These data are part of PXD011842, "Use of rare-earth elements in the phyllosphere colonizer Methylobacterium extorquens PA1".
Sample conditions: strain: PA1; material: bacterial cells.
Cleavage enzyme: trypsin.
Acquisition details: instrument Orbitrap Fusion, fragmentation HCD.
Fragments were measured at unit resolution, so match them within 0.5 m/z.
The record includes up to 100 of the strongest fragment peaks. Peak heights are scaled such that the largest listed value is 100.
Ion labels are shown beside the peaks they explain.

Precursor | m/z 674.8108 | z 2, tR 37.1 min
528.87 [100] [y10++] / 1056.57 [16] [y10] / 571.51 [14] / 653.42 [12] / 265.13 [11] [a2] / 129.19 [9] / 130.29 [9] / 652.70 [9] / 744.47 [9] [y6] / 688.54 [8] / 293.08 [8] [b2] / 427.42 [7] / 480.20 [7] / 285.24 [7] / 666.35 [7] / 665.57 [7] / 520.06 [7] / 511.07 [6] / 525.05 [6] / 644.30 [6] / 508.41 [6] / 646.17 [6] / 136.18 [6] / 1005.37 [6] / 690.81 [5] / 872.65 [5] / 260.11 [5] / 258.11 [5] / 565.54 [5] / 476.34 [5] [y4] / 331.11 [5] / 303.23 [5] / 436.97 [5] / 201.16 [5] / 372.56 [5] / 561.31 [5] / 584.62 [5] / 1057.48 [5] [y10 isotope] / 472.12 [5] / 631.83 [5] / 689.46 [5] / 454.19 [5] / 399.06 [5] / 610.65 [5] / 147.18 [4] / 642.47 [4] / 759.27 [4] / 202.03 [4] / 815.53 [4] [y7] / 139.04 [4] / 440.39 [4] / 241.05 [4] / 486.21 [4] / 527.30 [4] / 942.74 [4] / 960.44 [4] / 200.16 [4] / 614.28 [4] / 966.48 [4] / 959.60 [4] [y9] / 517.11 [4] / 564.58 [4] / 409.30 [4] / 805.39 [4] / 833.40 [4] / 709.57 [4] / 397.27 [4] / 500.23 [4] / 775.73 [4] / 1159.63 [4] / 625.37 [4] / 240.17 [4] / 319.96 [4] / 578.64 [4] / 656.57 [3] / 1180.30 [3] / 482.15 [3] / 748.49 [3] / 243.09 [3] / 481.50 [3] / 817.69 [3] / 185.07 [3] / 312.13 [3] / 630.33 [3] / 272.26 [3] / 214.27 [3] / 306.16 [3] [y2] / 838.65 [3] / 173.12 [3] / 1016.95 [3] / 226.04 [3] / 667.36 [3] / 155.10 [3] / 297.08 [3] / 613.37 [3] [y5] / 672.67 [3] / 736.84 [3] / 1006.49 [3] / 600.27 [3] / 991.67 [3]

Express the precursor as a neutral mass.
Multiplying (m/z − 1.00728) by 2 gives a neutral mass of 1347.607 Da.

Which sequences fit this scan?
YEPSGAMHGLMR - high, 99%

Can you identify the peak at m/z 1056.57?
At m/z 1056.57: y10, corresponding to the last 10 residues (PSGAMHGLMR), charge 1+.

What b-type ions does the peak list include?
b2.